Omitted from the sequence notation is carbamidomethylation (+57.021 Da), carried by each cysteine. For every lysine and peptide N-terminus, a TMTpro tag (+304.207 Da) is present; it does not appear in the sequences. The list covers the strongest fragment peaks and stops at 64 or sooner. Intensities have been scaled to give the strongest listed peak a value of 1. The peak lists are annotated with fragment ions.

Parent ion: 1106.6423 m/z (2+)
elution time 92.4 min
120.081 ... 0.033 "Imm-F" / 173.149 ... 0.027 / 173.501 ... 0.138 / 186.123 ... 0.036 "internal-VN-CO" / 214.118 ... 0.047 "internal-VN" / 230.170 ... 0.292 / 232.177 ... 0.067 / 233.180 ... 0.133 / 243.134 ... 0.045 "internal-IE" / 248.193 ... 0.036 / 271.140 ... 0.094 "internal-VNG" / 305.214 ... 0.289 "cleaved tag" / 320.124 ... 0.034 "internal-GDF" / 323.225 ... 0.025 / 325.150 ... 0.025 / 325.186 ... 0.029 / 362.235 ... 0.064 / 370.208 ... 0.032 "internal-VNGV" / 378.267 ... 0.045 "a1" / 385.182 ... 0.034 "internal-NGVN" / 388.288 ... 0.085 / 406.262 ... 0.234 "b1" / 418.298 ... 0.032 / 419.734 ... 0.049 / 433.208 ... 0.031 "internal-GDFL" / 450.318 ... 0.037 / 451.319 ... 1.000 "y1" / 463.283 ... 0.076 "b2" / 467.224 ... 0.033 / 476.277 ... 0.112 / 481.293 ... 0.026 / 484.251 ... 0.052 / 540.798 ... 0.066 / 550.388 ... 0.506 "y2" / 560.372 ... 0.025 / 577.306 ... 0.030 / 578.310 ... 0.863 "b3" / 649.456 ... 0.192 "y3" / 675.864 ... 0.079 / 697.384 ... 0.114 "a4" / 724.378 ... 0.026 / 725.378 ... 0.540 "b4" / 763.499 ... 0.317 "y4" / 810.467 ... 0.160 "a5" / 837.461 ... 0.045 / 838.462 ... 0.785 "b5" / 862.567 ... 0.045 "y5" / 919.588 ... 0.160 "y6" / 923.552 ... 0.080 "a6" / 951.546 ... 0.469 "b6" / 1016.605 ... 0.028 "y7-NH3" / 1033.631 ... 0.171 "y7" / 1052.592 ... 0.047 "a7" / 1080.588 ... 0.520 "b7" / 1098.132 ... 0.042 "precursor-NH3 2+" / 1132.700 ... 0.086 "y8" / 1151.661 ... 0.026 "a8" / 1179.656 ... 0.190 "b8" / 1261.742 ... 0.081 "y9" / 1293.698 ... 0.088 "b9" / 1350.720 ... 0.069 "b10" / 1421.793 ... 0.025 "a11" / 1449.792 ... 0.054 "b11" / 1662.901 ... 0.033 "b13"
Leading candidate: TGDFLIEVNGVNVVK
Estimated confidence: high, 99%
Could also be: none found
Molecular formula: C88[13C]14H168N20[15N]4O29
Precursor error: -2.7 ppm
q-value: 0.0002
Neutral mass: 2211.270 Da
Order not shown by the fragments: none

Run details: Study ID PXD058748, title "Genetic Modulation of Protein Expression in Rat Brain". The sample is from Rattus norvegicus. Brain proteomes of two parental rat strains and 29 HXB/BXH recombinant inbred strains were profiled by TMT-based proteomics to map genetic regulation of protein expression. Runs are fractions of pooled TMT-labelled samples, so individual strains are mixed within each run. Conditions of this sample: material: whole brain. Protease used: trypsin. Measured on Orbitrap Fusion (HCD).